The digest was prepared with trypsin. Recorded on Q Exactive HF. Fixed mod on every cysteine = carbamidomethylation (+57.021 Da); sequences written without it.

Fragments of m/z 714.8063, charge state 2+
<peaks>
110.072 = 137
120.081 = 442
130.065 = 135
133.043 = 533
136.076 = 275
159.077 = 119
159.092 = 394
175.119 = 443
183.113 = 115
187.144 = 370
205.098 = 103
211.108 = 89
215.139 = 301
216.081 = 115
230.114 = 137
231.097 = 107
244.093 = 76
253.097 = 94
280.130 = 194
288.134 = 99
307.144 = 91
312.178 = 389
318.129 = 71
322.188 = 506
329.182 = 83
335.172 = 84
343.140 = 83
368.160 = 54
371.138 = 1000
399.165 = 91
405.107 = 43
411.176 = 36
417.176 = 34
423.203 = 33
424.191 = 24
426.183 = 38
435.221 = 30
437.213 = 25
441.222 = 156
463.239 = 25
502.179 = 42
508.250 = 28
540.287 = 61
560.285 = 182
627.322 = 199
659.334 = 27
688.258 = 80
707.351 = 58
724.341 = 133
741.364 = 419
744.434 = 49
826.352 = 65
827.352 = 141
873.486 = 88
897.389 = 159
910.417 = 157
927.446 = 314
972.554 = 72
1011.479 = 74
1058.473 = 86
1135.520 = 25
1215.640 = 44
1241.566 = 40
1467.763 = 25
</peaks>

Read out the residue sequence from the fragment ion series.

The precursor sits at m/z 714.8063 with charge 2+, so the neutral mass is 1427.598 Da.

y ions in order from the C-terminus, measured from water plus a proton (19.018):
y1 175.119: +156.101 = R
y2 312.178: +137.059 = H
y3 441.222: +129.044 = E
y4 540.287: +99.065 = V
y5 627.322: +87.035 = S
y6 741.364: +114.042 = N
y7 927.446: +186.082 = W
Subtracting the last y ion from MH+: 501.16 = an unread stretch

From the N-terminus, the b series, with one proton (1.007) as its origin:
b ion 211.108: +210.101 = an unread stretch
b ion 371.138: +160.030 = C(+57.02)
b ion 502.179: +131.041 = M
b ion 688.258: +186.079 = W

These singly charged ions give only part of the sequence: [gap 210.101]CMWNSVEHR.

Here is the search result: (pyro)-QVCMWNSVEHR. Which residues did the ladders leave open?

(pyro)-QV accounts for the 210.101 gap (calc. 210.100).
Total: 1427.607 Da calculated, 1427.598 Da from the precursor.

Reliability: fairly high, 90%
Assignments: y1 at 175.119, y2 at 312.178, y3 at 441.222, y4 at 540.287, y5 at 627.322, y6 at 741.364, y7 at 927.446, b2 at 211.108, b3 at 371.138, b4 at 502.179, b5 at 688.258, y3-NH3 at 424.191, y6-NH3 at 724.341, y7-NH3 at 910.417, a2 at 183.113, a3 at 343.140, internal MW at 318.129, immonium H at 110.072, immonium C(cam) at 133.043, immonium W at 159.092